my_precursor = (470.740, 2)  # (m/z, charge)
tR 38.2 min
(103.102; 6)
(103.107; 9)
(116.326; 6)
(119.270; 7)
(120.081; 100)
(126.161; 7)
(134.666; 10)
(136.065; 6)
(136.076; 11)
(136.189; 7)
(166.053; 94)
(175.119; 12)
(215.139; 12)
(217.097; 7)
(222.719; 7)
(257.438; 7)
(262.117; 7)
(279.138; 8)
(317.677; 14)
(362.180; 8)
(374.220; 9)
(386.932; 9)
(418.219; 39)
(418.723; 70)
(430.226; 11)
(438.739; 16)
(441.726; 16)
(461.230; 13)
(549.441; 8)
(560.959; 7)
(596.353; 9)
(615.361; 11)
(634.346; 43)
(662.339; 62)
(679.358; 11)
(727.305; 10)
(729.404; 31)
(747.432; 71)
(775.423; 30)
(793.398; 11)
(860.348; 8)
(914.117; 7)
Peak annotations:
120.081  F immonium
166.053  y1
215.139  y2-CH4SO
262.117  b2
279.138  y2
418.219  b3
438.739  parent-CH4SO^2
615.361  y5-CH4SO
634.346  a5
662.339  b5
679.358  y5
729.404  y6-CH4SO
747.432  a6
775.423  b6
793.398  y6
Matches: {"FNRPFLM[Oxidation]": "confident, 98%"}
Modified residues: oxidation on M7
Molecular formula: C44H65N11O10S
Theoretical neutral mass: 939.4637 Da
Matched intensity: 64%
Observed mass: 939.465 Da
Order not fixed by the main ion series: P4-F5

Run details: Taxonomy: Homo sapiens. The sample: material: cerebrospinal fluid. Enzyme used for proteolysis: trypsin. The instrument in this experiment was Q Exactive HF.